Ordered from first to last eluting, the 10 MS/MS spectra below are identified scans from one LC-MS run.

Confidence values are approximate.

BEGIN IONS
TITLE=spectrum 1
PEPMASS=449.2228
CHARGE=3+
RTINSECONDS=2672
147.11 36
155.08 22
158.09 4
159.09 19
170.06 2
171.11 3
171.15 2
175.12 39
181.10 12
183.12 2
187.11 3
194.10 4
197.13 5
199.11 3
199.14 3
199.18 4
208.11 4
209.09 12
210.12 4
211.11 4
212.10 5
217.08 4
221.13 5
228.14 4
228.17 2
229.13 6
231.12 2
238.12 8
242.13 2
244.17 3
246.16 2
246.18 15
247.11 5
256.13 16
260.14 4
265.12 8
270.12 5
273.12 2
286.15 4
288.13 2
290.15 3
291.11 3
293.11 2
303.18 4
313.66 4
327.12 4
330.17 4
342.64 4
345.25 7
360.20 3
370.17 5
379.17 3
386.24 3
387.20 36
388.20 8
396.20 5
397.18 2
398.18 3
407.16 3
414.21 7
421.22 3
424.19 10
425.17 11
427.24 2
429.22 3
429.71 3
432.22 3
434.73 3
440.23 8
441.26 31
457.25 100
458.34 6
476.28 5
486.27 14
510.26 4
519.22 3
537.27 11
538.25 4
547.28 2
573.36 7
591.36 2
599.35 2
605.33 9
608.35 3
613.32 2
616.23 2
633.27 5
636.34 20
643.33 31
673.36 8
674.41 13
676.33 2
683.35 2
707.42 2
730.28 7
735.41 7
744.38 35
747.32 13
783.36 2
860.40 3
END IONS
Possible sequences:
- KSGDMNNLVPDR: 99%
Formula: C54H92N18O20S; Calculated mass: 1344.6456 Da; Protein's organism: Bombyx mori; Order taken from the database: K1-M5
What each peak is: 175.12 -> y1 | 387.20 -> y3 | 256.13 -> b3-NH3 | 486.27 -> y4 | 747.32 -> b7 | 730.28 -> b7-NH3 | 370.17 -> b4-H2O | 633.27 -> b6 | 158.09 -> y1-NH3 | 194.10 -> y3²⁺ | 290.15 -> y2 | 860.40 -> b8 | 199.11 -> b2-NH3 | 519.22 -> b5 | 599.35 -> y5 | 273.12 -> y2-NH3

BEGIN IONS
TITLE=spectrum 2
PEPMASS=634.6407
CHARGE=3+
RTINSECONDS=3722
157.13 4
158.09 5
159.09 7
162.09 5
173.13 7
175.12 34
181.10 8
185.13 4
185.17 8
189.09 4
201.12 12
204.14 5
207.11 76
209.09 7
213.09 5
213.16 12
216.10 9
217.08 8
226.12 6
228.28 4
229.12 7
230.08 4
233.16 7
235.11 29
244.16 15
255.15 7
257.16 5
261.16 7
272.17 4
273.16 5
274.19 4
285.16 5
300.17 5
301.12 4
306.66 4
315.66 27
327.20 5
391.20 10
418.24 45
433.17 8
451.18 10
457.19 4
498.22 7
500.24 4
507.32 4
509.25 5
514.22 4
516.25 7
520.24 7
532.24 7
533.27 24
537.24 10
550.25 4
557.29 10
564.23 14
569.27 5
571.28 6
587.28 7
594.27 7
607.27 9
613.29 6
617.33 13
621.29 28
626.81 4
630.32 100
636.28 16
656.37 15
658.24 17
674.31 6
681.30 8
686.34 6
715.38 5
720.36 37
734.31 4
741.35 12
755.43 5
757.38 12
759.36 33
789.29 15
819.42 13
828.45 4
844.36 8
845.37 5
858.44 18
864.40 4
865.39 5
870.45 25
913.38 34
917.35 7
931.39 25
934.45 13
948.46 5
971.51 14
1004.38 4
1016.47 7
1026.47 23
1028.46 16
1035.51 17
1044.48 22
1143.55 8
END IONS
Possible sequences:
- DGGAVHGSYSLVEPDGSVR: 99%
Formula: C80H124N24O30; Calculated mass: 1900.8915 Da; Order taken from the database: D1-G3, V5-H6, G16-S17
What each peak is: 630.32 -> y6 | 418.24 -> y4 | 913.38 -> b10-H2O | 175.12 -> y1 | 759.36 -> y7 | 315.66 -> y6²⁺ | 931.39 -> b10 | 533.27 -> y5 | 1026.47 -> b11-H2O | 1044.48 -> b11 | 858.44 -> y8 | 971.51 -> y9 | 213.16 -> int(LV) | 201.12 -> int(SL) | 741.35 -> y7-H2O | 537.24 -> b6 | 681.30 -> b8 | 844.36 -> b9 | 185.17 -> int(LV-CO) | 1143.55 -> b12 | 516.25 -> y5-NH3 | 173.13 -> int(SL-CO) | 594.27 -> b7 | 229.12 -> int(VE) | 613.29 -> y6-NH3 | 257.16 -> y2-NH3 | 213.09 -> int(PD) | 509.25 -> a6 | 158.09 -> y1-NH3 | 274.19 -> y2 | 864.40 -> b18²⁺ | 230.08 -> b3 | 301.12 -> b4 | 306.66 -> y6-H2O²⁺ | 457.19 -> b10-H2O²⁺
Apparently also in the isolation window: SFTDVVTEM[+15.9949]PK, charge 2, m/z 635.31; its peaks: 235.11 -> b2 | 244.16 -> y2 | 391.20 -> y3 | 451.18 -> b4 | 520.24 -> y4 | 550.25 -> b5 | 621.29 -> y5 | 720.36 -> y6 | 934.45 -> y8 | 1035.51 -> y9

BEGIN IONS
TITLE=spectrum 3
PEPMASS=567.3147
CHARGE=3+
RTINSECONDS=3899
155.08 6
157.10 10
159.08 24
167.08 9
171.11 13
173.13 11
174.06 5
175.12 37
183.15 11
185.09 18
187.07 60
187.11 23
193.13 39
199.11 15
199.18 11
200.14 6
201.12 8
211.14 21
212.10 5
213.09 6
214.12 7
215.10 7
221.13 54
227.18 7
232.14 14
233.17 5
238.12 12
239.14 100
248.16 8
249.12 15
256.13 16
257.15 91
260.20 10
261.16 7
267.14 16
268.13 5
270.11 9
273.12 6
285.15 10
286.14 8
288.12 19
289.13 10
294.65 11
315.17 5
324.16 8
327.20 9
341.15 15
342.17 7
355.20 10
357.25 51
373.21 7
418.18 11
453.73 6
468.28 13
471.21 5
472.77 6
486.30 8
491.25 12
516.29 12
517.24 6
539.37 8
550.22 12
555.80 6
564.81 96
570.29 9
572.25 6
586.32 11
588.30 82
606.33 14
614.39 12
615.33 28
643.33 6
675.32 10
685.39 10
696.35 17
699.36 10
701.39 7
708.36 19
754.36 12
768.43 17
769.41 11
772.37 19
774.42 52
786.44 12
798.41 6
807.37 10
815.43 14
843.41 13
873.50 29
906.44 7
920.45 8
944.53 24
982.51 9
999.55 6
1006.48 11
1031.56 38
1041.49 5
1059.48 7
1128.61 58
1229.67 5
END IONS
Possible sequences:
- ATKGDLVTVNLPGGETK: 90%
Formula: C73H126N20O26; Calculated mass: 1698.9152 Da; Order taken from the database: A1-L6, G13-E15, T16-K17
What each peak is: 588.30 -> y6 | 768.43 -> b8-H2O | 815.43 -> y8 | 491.25 -> y5 | 786.44 -> b8 | 586.32 -> b6 | 294.65 -> y6²⁺ | 769.41 -> b8-NH3 | 685.39 -> b7 | 570.29 -> y6-H2O | 286.14 -> y6-NH3²⁺ | 248.16 -> y2 | 701.39 -> y7 | 999.55 -> b10 | 798.41 -> y8-NH3 | 155.08 -> b2-H2O

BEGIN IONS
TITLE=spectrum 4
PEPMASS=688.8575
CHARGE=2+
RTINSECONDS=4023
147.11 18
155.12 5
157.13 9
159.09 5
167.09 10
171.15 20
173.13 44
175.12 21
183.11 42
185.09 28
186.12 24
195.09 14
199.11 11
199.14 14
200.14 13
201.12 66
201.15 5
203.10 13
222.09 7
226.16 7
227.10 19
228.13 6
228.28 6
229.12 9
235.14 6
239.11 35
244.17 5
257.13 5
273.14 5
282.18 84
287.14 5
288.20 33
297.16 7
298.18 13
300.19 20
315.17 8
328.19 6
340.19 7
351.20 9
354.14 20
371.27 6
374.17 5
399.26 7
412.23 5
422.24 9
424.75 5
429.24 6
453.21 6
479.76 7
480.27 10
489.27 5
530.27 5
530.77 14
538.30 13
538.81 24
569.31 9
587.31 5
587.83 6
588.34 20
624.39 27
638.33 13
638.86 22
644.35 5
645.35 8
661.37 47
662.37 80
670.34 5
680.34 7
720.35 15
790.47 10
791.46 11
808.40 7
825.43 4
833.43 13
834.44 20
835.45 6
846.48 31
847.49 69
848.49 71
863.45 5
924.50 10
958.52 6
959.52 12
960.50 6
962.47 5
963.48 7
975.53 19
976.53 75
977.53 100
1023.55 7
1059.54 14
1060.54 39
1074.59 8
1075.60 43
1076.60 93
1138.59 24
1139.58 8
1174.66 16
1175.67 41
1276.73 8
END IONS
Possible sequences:
- THDVVQQFAGFK: 90%
Formula: C63H93N17O18; Calculated mass: 1375.6884 Da; Protein's organism: Bombyx mori; Order taken from the database: G10-F11
What each peak is: 239.11 -> b2 | 1138.59 -> y10 | 354.14 -> b3 | 147.11 -> y1 | 638.33 -> y11²⁺ | 924.50 -> y8 | 569.31 -> y5 | 422.24 -> y4 | 351.20 -> y3 | 680.34 -> b6 | 808.40 -> b7 | 1023.55 -> y9 | 453.21 -> b4 | 825.43 -> y7
Apparently also in the isolation window: VTVVEGKPFELR, charge 2, m/z 687.39; its peaks: 175.12 -> y1 | 201.12 -> b2 | 288.20 -> y2 | 300.19 -> b3 | 399.26 -> b4 | 661.37 -> y5 | 846.48 -> y7 | 975.53 -> y8

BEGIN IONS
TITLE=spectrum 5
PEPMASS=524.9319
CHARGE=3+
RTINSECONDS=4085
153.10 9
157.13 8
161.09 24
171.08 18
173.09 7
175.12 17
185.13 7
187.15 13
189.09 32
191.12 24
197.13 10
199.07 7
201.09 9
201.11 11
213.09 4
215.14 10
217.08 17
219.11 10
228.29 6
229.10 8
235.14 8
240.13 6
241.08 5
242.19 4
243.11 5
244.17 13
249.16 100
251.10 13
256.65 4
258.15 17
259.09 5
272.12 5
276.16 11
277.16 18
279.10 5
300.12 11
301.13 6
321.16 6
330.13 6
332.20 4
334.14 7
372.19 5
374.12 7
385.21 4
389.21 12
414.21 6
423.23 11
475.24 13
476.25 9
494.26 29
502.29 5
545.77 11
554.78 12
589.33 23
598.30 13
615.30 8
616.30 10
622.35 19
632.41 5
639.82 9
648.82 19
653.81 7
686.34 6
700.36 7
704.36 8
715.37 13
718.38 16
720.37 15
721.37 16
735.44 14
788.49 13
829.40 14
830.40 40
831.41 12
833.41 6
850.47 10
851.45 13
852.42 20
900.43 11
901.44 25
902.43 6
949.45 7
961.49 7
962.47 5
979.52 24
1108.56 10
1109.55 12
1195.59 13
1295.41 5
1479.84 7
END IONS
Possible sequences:
- YLTSEEDLKAFEK: 99%
Formula: C71H109N15O25; Calculated mass: 1571.7719 Da; Order taken from the database: Y1-L2, E12-K13
What each peak is: 249.16 -> a2 | 494.26 -> y4 | 979.52 -> y8 | 622.35 -> y5 | 648.82 -> y11²⁺ | 277.16 -> b2 | 258.15 -> y2-H2O | 735.44 -> y6 | 598.30 -> y10²⁺ | 1195.59 -> y10 | 554.78 -> y9²⁺ | 423.23 -> y3 | 545.77 -> y9-H2O²⁺ | 276.16 -> y2 | 1108.56 -> y9 | 850.47 -> y7 | 639.82 -> y11-H2O²⁺ | 476.25 -> y4-H2O | 961.49 -> y8-H2O | 374.12 -> int(EED)

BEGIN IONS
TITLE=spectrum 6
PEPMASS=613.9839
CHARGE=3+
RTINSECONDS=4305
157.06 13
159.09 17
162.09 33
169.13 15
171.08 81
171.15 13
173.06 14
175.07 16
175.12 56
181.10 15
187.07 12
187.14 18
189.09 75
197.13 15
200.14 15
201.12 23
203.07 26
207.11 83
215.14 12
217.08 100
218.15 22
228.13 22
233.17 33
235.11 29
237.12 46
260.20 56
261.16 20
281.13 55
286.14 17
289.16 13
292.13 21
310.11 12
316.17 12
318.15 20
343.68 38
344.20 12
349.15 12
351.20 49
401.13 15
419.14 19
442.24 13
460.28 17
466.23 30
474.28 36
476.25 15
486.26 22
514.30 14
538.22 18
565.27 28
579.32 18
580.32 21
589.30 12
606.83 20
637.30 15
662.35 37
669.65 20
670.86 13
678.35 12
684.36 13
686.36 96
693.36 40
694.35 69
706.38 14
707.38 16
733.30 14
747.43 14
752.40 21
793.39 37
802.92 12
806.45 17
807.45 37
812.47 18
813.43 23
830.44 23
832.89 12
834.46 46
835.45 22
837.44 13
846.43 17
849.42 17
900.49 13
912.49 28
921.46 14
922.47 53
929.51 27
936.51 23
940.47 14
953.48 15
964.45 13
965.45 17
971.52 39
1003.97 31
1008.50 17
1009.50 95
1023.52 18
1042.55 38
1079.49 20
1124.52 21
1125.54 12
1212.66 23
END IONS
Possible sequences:
- DGHEVVGVFTIPDKGNR: 98%
Formula: C80H126N24O26; Calculated mass: 1838.9275 Da; Protein's organism: Bombyx mori; Order taken from the database: D1-G2, E4-V5, G7-V8, T10-I11, K14-G15
What each peak is: 686.36 -> y6 | 175.12 -> y1 | 834.46 -> y15²⁺ | 343.68 -> y6²⁺ | 793.39 -> b8 | 474.28 -> y4 | 538.22 -> b5 | 637.30 -> b6 | 940.47 -> b9 | 173.06 -> b2 | 442.24 -> y8-NH3²⁺ | 289.16 -> y2 | 900.49 -> y8 | 589.30 -> y5 | 310.11 -> b3
Apparently also in the isolation window: FSTYQGLAHSSSIAELK, charge 3, m/z 613.65; its peaks: 235.11 -> b2 | 260.20 -> y2 | 460.28 -> y4 | 747.43 -> y7 | 971.52 -> y9 | 1042.55 -> y10 | 1212.66 -> y12

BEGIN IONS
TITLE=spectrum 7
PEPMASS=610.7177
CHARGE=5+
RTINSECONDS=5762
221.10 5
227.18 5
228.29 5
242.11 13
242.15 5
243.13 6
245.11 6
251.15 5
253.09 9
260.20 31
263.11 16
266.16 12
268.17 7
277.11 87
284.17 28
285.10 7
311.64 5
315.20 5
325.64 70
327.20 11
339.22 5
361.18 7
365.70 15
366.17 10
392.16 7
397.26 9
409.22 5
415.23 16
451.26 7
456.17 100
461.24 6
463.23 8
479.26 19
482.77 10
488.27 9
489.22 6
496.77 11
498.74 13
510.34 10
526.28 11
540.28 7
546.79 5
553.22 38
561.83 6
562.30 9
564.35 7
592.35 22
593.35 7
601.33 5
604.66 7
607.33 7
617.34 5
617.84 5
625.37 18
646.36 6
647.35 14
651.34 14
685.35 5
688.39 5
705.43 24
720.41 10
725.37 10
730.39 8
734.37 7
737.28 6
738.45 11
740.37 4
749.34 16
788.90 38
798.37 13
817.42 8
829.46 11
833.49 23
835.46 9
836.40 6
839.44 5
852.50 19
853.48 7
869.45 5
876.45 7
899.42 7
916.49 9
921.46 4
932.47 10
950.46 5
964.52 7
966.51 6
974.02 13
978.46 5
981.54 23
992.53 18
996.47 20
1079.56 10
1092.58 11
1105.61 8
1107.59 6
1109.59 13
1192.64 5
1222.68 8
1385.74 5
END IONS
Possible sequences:
- M[+15.9949]HGGGPPVSPGLPLHDVYLQENLDLLHK: 99%
Formula: C137H213N37O40S; Calculated mass: 3048.5491 Da; Order taken from the database: M1-H2, P10-L12, L14-V17, H27-K28
What each peak is: 456.17 -> b5 | 277.11 -> b6²⁺ | 325.64 -> b7²⁺ | 553.22 -> b6 | 284.17 -> y2 | 981.54 -> y8 | 479.26 -> int(DLLH) | 852.50 -> y7 | 625.37 -> y5 | 749.34 -> b8 | 242.11 -> int(SPG) | 974.02 -> y16²⁺ | 1109.59 -> y9 | 266.16 -> y2-H2O | 738.45 -> y6 | 1092.58 -> y9-NH3 | 366.17 -> b8-H2O²⁺ | 725.37 -> int(PLHDVY) | 482.77 -> y8-NH3²⁺ | 510.34 -> y4 | 916.49 -> y15-H2O²⁺ | 562.30 -> int(PLHDV) | 253.09 -> int(HD) | 835.46 -> y7-NH3 | 397.26 -> y3 | 463.23 -> int(PLHD) | 1222.68 -> y10 | 964.52 -> y8-NH3 | 285.10 -> b2 | 268.17 -> int(PGL) | 1107.59 -> y19²⁺ | 489.22 -> b6-CH4SO | 242.15 -> int(LQ) | 221.10 -> b2-CH4SO | 617.34 -> y15³⁺ | 1385.74 -> y11 | 546.79 -> y9-NH3²⁺ | 227.18 -> int(LL) | 251.15 -> int(LH)

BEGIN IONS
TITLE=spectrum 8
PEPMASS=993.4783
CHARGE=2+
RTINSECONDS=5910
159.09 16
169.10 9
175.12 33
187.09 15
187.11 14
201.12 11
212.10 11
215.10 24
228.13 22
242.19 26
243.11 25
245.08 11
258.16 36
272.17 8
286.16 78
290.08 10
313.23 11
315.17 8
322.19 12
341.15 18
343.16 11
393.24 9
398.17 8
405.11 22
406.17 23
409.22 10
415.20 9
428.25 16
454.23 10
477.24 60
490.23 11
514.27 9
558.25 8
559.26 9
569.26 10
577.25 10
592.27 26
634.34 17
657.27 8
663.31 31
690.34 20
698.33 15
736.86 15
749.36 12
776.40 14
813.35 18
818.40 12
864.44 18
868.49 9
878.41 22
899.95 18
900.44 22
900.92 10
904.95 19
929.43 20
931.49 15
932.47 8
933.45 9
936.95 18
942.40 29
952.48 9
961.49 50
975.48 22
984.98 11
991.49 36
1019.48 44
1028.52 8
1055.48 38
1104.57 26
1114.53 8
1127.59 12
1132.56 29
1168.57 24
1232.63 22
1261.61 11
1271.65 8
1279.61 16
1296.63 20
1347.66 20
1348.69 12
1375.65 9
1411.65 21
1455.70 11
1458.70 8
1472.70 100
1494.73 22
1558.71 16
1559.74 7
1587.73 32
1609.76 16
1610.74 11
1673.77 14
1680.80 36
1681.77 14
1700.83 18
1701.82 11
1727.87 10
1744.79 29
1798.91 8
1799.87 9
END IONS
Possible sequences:
- IKADFDQLLEDM[+15.9949]SAAFR: 90%
Formula: C87H136N22O29S; Calculated mass: 1984.9564 Da; Protein's organism: Bombyx mori; Order taken from the database: M12-A15
What each peak is: 961.49 -> parent-CH4SO²⁺ | 1055.48 -> y9 | 991.49 -> y9-CH4SO | 175.12 -> y1 | 1744.79 -> y15 | 942.40 -> y8 | 242.19 -> b2 | 1104.57 -> y10-CH4SO | 1168.57 -> y10 | 878.41 -> y8-CH4SO | 1232.63 -> y11-CH4SO | 1494.73 -> y13-CH4SO | 1411.65 -> y12 | 1347.66 -> y12-CH4SO | 690.34 -> b6 | 1296.63 -> y11 | 904.95 -> y16-CH4SO²⁺ | 936.95 -> y16²⁺ | 813.35 -> y7 | 1558.71 -> y13 | 1279.61 -> y11-NH3 | 428.25 -> b4 | 1609.76 -> y14-CH4SO | 698.33 -> y6 | 931.49 -> b8 | 1673.77 -> y14 | 322.19 -> y2 | 818.40 -> b7 | 749.36 -> y7-CH4SO | 313.23 -> b3 | 984.98 -> parent-NH3²⁺ | 514.27 -> b9-NH3²⁺ | 315.17 -> int(KAD)

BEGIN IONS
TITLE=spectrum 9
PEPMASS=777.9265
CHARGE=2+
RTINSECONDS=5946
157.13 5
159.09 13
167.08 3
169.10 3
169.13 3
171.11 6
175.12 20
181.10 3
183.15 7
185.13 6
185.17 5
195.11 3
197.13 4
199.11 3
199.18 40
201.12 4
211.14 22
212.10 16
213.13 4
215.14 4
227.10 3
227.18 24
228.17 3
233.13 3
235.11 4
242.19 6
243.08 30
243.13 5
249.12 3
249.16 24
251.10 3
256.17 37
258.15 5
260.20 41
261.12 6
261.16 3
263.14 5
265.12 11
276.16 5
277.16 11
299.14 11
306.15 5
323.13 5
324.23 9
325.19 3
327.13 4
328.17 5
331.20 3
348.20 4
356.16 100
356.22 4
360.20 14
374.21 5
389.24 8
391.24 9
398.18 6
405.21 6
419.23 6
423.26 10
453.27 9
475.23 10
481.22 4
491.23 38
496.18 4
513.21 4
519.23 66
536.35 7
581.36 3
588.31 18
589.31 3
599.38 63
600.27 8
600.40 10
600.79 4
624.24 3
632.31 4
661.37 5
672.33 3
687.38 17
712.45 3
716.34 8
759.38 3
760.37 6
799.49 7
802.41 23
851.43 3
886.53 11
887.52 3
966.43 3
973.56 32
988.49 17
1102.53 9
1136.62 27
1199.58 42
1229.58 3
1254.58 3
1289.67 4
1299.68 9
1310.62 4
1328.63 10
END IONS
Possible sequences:
- AALYYSSSIPLLEK: 99%
Formula: C73H115N15O22; Calculated mass: 1553.8341 Da; Protein's organism: Bombyx mori; Order taken from the database: A1-L3, P10-L11, E13-K14
What each peak is: 599.38 -> y5 | 256.17 -> b3 | 973.56 -> y9 | 1136.62 -> y10 | 886.53 -> y8 | 391.24 -> a4 | 1299.68 -> y11 | 389.24 -> y3 | 799.49 -> y7 | 419.23 -> b4 | 276.16 -> y2 | 258.15 -> y2-H2O | 712.45 -> y6 | 581.36 -> y5-H2O | 228.17 -> a3

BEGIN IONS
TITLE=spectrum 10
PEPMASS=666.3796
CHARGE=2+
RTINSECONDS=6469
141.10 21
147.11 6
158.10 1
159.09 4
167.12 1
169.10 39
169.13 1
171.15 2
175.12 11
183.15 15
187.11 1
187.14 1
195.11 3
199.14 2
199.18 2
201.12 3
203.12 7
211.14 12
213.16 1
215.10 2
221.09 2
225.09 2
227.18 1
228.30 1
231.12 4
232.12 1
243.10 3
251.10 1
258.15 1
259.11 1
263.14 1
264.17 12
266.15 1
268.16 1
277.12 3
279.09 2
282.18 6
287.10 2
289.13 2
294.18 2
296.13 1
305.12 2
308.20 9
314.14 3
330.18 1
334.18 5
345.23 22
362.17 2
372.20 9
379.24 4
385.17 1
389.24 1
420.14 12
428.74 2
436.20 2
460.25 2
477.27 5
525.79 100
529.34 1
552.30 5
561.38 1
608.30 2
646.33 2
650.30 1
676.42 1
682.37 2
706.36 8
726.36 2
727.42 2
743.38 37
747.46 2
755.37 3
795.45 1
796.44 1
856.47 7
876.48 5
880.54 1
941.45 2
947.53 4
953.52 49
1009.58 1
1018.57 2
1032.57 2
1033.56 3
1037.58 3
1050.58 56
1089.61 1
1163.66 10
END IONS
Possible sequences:
- APLPPLPWDGIR: 99%
Formula: C64H98N16O15; Calculated mass: 1330.7398 Da; Order taken from the database: A1-P2, G10-I11
What each peak is: 525.79 -> y9²⁺ | 1050.58 -> y9 | 953.52 -> y8 | 169.10 -> b2 | 743.38 -> y6 | 345.23 -> y3 | 141.10 -> a2 | 183.15 -> int(PL-CO) | 264.17 -> b3-H2O | 211.14 -> int(PL) | 175.12 -> y1 | 1163.66 -> y10 | 308.20 -> int(PLP) | 372.20 -> y6²⁺ | 706.36 -> int(PPLPWD) | 856.47 -> y7 | 282.18 -> b3 | 477.27 -> y8²⁺ | 379.24 -> b4 | 159.09 -> immonium W | 195.11 -> int(PP) | 726.36 -> y6-NH3 | 428.74 -> y7²⁺ | 1032.57 -> y9-H2O | 646.33 -> y5 | 460.25 -> y4 | 167.12 -> int(PP-CO)

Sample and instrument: The analysed material came from Bombyx mori. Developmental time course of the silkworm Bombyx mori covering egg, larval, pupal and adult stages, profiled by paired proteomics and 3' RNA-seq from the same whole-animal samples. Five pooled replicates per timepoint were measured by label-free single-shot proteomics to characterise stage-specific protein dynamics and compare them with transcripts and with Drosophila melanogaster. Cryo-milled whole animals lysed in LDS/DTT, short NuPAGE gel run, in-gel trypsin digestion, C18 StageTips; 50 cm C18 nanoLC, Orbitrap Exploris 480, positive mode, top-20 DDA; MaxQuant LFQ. Recorded for this sample: material: whole animal; time: pupa, day 3 post-pupation; stage: pupa. Digestion of the proteins employed trypsin. Fragment spectra were generated by HCD and measured on Orbitrap Exploris 480.